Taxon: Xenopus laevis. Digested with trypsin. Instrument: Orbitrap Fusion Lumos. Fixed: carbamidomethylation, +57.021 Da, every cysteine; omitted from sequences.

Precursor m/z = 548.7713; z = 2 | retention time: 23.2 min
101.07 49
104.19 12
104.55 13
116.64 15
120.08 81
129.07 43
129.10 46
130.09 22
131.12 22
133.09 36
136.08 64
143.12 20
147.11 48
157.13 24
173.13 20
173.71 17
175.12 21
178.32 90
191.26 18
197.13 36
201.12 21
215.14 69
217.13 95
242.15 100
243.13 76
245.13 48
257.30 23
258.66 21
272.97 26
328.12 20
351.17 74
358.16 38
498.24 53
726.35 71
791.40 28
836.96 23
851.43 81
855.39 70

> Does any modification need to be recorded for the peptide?
Yes, it carries oxidation on M9.

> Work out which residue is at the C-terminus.
Lysine, i.e. K.

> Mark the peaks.
b3	242.15
immonium F	120.08
y3	351.17
y6	726.35
y7	855.39
y4	498.24
a2	101.07
y1	147.11
y1-H2O	129.10
b2	129.07
internal-LED	358.16
y7-CH4SO	791.40
y1-NH3	130.09

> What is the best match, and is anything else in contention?
  GALEDIFGM(ox)K, probability 99%

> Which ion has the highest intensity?
Ion: b3. m/z: 242.15. Corresponds to the first 3 residues (GAL), charge 1+.

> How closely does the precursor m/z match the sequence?
Taking 548.7708 as the calculated m/z, the error equals +0.9 ppm.

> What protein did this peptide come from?
Origin recognition complex subunit 4 (orc4, O93479), residues 77 to 86; it is shared, with other genes numbering 2.